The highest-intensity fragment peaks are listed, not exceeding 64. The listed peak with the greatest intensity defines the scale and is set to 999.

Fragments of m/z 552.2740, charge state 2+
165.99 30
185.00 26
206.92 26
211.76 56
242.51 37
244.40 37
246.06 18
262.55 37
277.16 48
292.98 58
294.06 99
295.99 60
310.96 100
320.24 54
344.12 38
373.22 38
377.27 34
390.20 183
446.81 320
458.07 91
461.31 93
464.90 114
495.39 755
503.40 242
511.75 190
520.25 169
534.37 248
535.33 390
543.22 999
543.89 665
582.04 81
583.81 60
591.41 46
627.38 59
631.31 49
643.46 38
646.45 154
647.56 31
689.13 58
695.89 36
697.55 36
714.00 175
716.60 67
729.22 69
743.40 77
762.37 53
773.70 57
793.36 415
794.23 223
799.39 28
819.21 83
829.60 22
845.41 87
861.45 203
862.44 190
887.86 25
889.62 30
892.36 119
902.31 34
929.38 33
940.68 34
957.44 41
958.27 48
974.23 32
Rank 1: NPVM[+15.9949]E[+14.0157]LNEK, 0.90
Modifications: oxidation on M4 and methylation on E5 | Elemental formula: C46H78N12O17S | Calculated monoisotopic mass: 1102.5329 Da | Share of listed intensity explained: 48% | Backbone bonds with an ion: 7 of 8 | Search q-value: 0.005 | Residues the ladder does not order: N7-E8
Assigned peaks:
292.98	b3-H2O
294.06	b3-NH3
310.96	b3
373.22	y3-NH3
390.20	y3
446.81	y7(2+)
458.07	b4
495.39	y8(2+)
503.40	y4
543.22	precursor-H2O(2+)
646.45	y5
647.56	y5 isotope
793.36	y6
794.23	y6 isotope
892.36	y7
929.38	a8
957.44	b8

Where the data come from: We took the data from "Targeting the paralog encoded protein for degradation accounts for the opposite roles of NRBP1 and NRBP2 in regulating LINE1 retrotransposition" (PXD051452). Organism of origin: Homo sapiens. Conditions of this sample: strain: MCF-7; material: cells; extract: immunoprecipitate, in-gel trypsin digest. The sample was digested using trypsin. Fragment tolerance: 0.5 m/z.